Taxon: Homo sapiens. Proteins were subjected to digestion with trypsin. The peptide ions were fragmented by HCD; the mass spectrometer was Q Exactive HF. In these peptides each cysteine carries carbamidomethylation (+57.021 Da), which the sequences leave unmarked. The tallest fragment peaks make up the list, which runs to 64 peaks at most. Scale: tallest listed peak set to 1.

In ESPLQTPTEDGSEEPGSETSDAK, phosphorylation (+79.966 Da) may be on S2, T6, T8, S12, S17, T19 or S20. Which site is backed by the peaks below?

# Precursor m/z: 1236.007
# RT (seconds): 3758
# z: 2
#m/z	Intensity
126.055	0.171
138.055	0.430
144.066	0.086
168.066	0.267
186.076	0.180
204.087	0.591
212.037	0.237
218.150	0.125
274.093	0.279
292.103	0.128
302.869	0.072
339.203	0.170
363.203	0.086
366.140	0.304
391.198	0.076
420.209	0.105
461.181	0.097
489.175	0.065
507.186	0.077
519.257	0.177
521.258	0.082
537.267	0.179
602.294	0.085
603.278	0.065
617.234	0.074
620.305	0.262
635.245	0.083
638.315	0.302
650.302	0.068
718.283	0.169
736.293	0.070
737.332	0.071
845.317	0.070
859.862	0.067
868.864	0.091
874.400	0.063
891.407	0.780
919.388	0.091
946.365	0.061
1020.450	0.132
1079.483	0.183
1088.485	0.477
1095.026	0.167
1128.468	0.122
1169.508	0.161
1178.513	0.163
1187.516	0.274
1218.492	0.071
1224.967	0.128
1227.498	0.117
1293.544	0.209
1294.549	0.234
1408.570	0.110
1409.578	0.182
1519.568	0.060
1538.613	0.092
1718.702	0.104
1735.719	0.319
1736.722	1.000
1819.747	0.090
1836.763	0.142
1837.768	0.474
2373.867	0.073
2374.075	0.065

The evidence from b(4) at 507.186, b(5) at 635.245 and y(18) at 1836.763 fits S2 and not T6. Fits S2, not T8: b(5) at 635.245, y(17) at 1735.719 and y(18) at 1836.763. Supporting ion data: y(13) at 1293.544, y(17) at 1735.719 and y(18) at 1836.763. Fit: S2, not S12. Site = S2; peptide = ES(+79.97)PLQTPTEDGSEEPGSETSDAK.

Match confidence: 99%
Annotation: y(2) (218.15) | y(4) (420.21) | y(5) (521.26) | y(6) (650.30) | y(7) (737.33) | y(9) (891.41) | y(10) (1020.45) | y(13) (1293.54) | y(14) (1408.57) | y(17) (1735.72) | y(18) (1836.76) | b(4) (507.19) | b(5) (635.25) | b(6) (736.29) | y(17)-NH3 (1718.70) | y(18)-NH3 (1819.75) | b(4)-H2O (489.18) | b(5)-H3PO4 (537.27) | b(5)-H2O (617.23) | b(6)-H3PO4 (638.32) | b(6)-H2O (718.28) | precursor-NH3++ (1227.50) | internal PLQ (339.20) | y(13) isotope (1294.55) | y(14) isotope (1409.58)